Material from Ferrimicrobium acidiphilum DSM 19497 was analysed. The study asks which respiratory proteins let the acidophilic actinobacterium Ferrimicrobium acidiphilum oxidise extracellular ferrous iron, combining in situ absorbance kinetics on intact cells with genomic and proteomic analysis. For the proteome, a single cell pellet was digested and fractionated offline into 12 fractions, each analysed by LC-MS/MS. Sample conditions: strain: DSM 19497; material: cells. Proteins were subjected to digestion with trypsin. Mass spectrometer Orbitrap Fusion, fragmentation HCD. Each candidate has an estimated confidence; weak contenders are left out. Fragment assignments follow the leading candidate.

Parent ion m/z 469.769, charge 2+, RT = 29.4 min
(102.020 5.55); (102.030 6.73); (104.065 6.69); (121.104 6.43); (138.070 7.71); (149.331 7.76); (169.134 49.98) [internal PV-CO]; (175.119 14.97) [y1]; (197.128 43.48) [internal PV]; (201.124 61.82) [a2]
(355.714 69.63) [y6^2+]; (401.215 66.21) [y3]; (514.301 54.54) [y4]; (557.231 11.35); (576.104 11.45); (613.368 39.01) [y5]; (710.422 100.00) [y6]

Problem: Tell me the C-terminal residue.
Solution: Arginine, symbol R.

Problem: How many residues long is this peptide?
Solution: 8 residues.

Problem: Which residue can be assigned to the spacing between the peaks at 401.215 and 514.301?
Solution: Observed difference: 113.086. Matching residue: leucine or isoleucine (L/I). Residue mass: 113.084.

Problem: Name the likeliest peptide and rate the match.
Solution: DIPVIPQ[Deamidated]R (almost certain, 98%)

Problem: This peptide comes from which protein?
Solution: Sensor protein KdpD (kdpD2, A0A0D8FTI1), residues 64 to 71.

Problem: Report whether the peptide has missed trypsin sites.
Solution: Zero.

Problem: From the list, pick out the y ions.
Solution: y1, y3, y4, y5 and y6.

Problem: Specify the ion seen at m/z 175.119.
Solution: At m/z 175.119: y1, corresponding to the last residue (R), charge 1+.